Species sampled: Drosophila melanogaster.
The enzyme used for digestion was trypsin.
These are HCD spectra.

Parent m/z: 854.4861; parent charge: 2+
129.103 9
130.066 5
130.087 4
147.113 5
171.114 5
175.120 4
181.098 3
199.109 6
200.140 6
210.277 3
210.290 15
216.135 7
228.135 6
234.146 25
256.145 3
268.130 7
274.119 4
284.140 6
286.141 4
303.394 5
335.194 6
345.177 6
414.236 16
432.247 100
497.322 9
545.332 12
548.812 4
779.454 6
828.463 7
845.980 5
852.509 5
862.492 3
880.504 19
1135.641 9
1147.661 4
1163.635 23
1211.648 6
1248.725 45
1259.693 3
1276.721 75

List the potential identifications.
#1 NLLRPANTPWLPTSK, probability 99%

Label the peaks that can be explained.
432.247 is y(4); 1276.721 is b(11); 1248.725 is a(11); 234.146 is y(2); 1163.635 is b(10); 880.504 is b(8); 414.236 is y(4)-H2O; 545.332 is y(5); 497.322 is b(4); 129.103 is y(1)-H2O; 1135.641 is a(10); 268.130 is internal-PTS-H2O; 216.135 is y(2)-H2O; 828.463 is y(7); 284.140 is internal-PW; 1211.648 is y(11); 199.109 is internal-TP; 335.194 is y(3); 779.454 is b(7); 228.135 is b(2); 200.140 is a(2); 171.114 is internal-TP-CO; 147.113 is y(1); 852.509 is a(8); 286.141 is internal-PTS; 130.087 is y(1)-NH3; 256.145 is internal-PW-CO; 181.098 is internal-TP-H2O; 1259.693 is b(11)-NH3; 862.492 is b(8)-H2O

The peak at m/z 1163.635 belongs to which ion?
m/z 1163.635 corresponds to b(10), i.e. the first 10 residues (NLLRPANTPW), charge 1+.

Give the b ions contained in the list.
b2, b4, b7, b8, b10 and b11.

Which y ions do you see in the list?
y1, y2, y3, y4, y5, y7 and y11.